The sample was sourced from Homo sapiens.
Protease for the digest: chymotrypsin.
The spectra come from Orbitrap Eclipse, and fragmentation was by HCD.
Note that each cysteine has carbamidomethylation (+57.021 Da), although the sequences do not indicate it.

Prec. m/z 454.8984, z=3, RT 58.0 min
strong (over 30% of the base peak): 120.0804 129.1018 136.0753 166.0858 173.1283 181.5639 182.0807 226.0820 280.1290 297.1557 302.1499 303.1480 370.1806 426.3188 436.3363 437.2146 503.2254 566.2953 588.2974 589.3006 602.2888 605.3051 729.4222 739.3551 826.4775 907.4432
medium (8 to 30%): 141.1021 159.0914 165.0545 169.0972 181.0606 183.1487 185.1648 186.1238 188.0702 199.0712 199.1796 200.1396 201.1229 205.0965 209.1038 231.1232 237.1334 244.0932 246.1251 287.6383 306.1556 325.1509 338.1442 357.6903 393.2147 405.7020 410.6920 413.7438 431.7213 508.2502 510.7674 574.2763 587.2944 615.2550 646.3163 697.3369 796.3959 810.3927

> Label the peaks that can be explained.
166.0858 → y1+ +F
303.1480 → y2+ +H
503.2254 → y4+ +AE
602.2888 → y5+ +V
739.3551 → y6+ +H
370.1806 → y6++
810.3927 → y7+ +A
405.7020 → y7++
907.4432 → y8+ +P
510.7674 → y9++ +L
244.0932 → b2+ +EN
226.0820 → b2-H2O+
325.1509 → b3-H2O+
306.1556 → int PAH
338.1442 → int AEH
437.2146 → int HVAE
605.3051 → int PAHVAE
120.0804 → imm F

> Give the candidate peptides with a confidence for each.
ENVLPAHVAEHF, probability 0.99

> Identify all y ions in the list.
y1, y2, y4, y5, y6, y7, y8 and y9.

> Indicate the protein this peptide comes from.
Adenylate cyclase type 2 (ADCY2, Q08462), residues 857 to 868.

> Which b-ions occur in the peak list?
b2.

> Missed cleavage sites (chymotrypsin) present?
There are none.